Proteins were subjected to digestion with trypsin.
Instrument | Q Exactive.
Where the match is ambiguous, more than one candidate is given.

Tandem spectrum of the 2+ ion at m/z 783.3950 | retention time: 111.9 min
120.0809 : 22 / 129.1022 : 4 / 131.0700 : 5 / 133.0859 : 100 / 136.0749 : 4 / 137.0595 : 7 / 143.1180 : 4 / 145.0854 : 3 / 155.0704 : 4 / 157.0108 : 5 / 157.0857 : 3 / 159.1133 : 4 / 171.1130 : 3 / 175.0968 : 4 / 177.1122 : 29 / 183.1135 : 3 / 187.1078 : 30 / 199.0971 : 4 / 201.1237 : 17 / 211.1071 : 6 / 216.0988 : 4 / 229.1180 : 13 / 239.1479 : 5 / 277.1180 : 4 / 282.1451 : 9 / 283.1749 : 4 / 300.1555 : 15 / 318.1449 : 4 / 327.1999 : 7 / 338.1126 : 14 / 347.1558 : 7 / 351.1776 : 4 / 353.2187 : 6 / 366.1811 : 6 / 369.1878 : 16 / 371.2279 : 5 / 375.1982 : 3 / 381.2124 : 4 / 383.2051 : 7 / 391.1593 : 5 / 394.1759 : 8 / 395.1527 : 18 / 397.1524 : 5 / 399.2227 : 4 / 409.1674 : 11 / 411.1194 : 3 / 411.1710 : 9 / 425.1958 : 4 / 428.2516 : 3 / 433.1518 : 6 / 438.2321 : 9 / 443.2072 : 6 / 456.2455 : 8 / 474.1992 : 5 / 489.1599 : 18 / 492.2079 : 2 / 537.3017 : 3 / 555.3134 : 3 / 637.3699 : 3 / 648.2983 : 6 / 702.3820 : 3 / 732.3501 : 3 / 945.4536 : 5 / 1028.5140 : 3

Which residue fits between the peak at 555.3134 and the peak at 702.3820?
Between the peaks lies a gap of 147.0686, matching phenylalanine (F), for which the residue mass is 147.0684.

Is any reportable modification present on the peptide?
No.

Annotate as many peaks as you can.
187.11  y(2)
120.08  immonium F
201.12  a(2)
300.16  b(3)
229.12  b(2)
282.15  b(3)-H2O
438.23  b(5)-H2O
456.25  b(5)
327.20  internal VAVG
211.11  b(2)-H2O
391.16  internal FEN
371.23  a(4)
381.21  b(4)-H2O
399.22  b(4)
537.30  b(6)-H2O
555.31  b(6)
428.25  a(5)
1028.51  b(10)-H2O
702.38  b(7)
492.21  internal FENT

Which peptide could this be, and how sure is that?
EVAVGVFENTFSVAP (prob. 99%)

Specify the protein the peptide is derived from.
Glycosyl hydrolase, putative (AFUA_2G00680, Q4WIT8, Aspergillus fumigatus), residues 68 to 82.

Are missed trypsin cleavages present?
The peptide contains none.

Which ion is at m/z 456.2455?
The peak at m/z 456.2455 is b(5): the first 5 residues (EVAVG), charge 1+.

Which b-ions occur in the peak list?
b2, b3, b4, b5, b6 and b7.